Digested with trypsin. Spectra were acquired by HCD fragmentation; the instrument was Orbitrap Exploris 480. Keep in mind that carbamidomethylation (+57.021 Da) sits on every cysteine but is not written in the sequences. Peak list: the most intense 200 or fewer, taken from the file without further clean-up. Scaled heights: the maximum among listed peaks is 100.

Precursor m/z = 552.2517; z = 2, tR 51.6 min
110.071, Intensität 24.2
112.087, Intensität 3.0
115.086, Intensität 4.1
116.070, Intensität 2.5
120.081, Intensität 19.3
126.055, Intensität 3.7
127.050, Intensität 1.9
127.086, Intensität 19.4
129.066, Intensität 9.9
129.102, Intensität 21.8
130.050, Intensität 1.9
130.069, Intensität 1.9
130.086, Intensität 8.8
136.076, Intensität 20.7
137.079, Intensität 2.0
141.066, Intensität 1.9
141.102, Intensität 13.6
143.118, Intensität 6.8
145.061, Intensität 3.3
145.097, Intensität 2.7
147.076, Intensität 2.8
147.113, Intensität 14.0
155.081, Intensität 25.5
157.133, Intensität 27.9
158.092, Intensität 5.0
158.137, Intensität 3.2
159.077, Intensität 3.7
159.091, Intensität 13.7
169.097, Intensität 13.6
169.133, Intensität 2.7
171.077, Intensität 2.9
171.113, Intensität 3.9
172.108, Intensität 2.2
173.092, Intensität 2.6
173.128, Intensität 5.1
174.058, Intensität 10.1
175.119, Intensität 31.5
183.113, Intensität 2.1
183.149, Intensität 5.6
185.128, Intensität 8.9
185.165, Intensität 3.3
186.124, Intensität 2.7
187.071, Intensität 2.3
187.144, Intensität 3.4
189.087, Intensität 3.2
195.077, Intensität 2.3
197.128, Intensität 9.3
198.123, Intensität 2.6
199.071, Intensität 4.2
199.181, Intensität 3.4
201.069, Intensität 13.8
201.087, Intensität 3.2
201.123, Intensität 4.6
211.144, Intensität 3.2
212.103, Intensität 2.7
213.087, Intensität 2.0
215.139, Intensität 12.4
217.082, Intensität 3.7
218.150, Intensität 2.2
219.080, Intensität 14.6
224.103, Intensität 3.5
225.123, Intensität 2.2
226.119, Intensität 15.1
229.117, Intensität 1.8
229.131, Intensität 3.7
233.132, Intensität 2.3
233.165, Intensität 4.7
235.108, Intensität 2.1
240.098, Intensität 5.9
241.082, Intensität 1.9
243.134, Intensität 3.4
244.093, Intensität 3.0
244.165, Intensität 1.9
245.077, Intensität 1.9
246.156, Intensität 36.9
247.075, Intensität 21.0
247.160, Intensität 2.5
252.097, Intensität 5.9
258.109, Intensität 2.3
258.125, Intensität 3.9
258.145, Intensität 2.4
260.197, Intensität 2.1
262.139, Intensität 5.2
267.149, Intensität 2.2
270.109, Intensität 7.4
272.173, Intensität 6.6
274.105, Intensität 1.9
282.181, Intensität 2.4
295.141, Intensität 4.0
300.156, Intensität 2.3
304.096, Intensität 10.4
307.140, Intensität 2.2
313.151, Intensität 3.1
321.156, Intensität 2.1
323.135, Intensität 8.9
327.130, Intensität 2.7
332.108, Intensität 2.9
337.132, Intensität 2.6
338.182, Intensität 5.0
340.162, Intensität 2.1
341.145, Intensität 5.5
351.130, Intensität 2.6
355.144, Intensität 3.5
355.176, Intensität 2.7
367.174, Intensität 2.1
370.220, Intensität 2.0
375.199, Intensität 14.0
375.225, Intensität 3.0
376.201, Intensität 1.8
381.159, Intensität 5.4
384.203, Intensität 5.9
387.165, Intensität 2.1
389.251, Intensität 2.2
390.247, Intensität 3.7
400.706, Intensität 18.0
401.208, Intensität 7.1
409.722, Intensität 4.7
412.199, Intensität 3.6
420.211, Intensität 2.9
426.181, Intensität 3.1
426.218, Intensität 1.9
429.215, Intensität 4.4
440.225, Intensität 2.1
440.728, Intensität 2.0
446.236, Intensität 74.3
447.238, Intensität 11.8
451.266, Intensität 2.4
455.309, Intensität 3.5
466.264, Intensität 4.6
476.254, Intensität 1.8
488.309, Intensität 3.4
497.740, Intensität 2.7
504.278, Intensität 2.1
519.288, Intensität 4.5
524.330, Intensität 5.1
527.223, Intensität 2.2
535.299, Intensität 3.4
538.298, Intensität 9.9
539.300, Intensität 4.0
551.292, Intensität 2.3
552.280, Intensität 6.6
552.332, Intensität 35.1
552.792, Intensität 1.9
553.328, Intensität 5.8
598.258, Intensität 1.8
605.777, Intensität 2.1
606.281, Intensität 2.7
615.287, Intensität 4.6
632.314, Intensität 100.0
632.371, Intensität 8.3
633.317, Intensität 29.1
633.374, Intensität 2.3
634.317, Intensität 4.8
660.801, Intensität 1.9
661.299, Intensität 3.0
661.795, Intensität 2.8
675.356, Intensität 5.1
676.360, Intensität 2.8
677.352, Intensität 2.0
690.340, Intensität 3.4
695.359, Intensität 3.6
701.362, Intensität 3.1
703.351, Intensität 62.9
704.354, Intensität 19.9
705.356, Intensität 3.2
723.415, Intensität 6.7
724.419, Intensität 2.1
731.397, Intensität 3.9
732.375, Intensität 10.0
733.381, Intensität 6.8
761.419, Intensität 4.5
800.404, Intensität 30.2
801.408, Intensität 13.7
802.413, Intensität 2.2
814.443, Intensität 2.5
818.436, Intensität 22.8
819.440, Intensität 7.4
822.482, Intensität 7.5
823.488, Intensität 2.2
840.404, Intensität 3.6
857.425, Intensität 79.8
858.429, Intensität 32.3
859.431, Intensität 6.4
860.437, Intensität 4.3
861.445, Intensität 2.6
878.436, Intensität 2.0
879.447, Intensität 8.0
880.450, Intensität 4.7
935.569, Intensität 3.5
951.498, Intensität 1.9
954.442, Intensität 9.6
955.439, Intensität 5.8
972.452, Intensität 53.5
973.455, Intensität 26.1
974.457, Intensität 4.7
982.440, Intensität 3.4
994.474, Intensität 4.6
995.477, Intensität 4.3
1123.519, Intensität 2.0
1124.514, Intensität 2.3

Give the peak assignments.
y1 = 175.119 | y2 = 246.156 | y3 = 375.199 | y4 = 446.236 | y5 = 632.314 | y6 = 703.351 | y7 = 800.404 | y7(2+) = 400.706 | y8 = 857.425 | y8(2+) = 429.215 | y9 = 972.452 | b2 = 247.075 | b3 = 304.096 | y1-17 = 158.092 | y2-17 = 229.131 | y5-17 = 615.287 | y8-17 = 840.404 | y8-18(2+) = 420.211 | y9-18 = 954.442 | a2 = 219.080 | internal-GP-28 = 127.086 | internal-PA-28 = 141.102 | internal-GP = 155.081 | internal-PA = 169.097 | internal-AE-28 = 173.092 | internal-AE = 201.087 | internal-GPA = 226.119 | internal-AW = 258.125 | internal-DGP = 270.109 | internal-DGPA = 341.145 | internal-PAW = 355.176 | internal-WAE = 387.165 | internal-GPAW = 412.199 | Imm-R-17 = 112.087 | Imm-W = 159.091 | y2 13C = 247.160 | y3 13C = 376.201 | y7(2+) 13C = 401.208 | y4 13C = 447.238 | y5 13C = 633.317 | y5 13C2 = 634.317 | y6 13C = 704.354 | y6 13C2 = 705.356 | y7 13C = 801.408 | y7 13C2 = 802.413 | y8 13C = 858.429 | y8 13C2 = 859.431 | y8 13C3 = 860.437 | y9-18 13C = 955.439 | y9 13C = 973.455 | y9 13C2 = 974.457

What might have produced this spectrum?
{"MDGPAWAEAR": "99%"}

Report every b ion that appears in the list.
b2 and b3.

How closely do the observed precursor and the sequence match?
The calculated m/z is 552.2506, so the error is +2.1 ppm.

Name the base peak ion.
The ion observed at m/z 632.314 is y5. It represents the last 5 residues (WAEAR), charge 1+.